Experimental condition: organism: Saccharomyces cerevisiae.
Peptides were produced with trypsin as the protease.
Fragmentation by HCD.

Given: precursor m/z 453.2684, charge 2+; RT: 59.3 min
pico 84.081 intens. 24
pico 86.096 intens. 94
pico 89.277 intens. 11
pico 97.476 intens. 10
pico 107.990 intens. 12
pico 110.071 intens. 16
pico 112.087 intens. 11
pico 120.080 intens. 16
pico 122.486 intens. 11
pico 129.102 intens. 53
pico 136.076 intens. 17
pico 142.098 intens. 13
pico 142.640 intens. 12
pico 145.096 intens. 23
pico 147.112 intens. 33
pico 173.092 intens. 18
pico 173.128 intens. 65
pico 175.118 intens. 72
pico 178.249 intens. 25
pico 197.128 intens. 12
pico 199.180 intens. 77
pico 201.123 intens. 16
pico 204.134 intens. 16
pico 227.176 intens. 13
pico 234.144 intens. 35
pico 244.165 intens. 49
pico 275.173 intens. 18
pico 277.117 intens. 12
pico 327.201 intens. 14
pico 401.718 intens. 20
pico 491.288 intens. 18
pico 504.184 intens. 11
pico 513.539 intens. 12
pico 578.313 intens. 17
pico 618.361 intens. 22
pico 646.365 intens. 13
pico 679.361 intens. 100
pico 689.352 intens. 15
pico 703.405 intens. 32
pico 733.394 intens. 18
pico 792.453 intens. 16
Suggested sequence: LLTSSGISK
Posterior probability: 0.99
Chemical formula: C39H72N10O14
Calculated mass: 904.5229 Da
Share of listed intensity explained: 44%
Bonds covered: 6 of 8
Fragment matches:
147.11  y_1
234.14  y_2
491.29  y_5
578.31  y_6
679.36  y_7
792.45  y_8
227.18  b_2
129.10  y_1-H2O
199.18  a_2
84.08  K-NH3 immonium
86.10  L/I immonium